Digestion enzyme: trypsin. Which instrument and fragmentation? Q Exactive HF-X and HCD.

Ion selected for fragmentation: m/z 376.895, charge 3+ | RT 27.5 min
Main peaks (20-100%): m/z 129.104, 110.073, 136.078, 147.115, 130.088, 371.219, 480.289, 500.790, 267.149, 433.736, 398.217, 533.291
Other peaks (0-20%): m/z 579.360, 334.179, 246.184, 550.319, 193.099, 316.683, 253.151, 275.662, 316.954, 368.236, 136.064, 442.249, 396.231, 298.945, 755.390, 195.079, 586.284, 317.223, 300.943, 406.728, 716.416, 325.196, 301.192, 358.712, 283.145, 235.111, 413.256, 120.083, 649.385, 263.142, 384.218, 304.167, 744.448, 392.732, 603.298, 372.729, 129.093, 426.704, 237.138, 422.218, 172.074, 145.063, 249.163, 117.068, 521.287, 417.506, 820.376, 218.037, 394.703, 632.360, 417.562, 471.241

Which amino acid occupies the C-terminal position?
Lysine (K)

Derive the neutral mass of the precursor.
Applying (m/z − 1.00728) × 3 yields 1127.663 Da.

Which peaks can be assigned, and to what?
110.07 immonium H; 129.10 y1-H2O; 130.09 y1-NH3; 136.08 immonium Y; 147.12 y1; 172.07 GN internal; 235.11 YA internal; 237.14 HV internal; 246.18 y2; 263.14 VY internal; 267.15 b5-NH3²⁺; 275.66 b5²⁺; 283.15 b3-NH3; 316.68 b6-NH3²⁺; 317.22 y3; 325.20 b6²⁺; 334.18 VYA internal; 358.71 y6²⁺; 371.22 prec-NH3³⁺; 396.23 b4-NH3; 398.22 b7-NH3²⁺; 406.73 b7²⁺; 413.26 b4; 422.22 GNIH internal; 433.74 b8-NH3²⁺; 442.25 b8²⁺; 471.24 HVYA internal; 480.29 y4; 500.79 y9²⁺; 533.29 b5-NH3; 550.32 b5; 579.36 y5; 632.36 b6-NH3; 649.39 b6; 716.42 y6

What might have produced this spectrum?
* KGNIHVYAVK (0.99)

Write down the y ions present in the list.
y1, y2, y3, y4, y5, y6 and y9.

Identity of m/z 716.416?
The signal at m/z 716.416 corresponds to y6, namely the last 6 residues (HVYAVK), charge 1+.

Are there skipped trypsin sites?
1, on the C-terminal side of K1.

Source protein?
Transcription termination/antitermination protein NusA (nusA, A0AAW8R895, Carnobacterium divergens), residues 53 to 62; number of other genes with the same peptide: 1.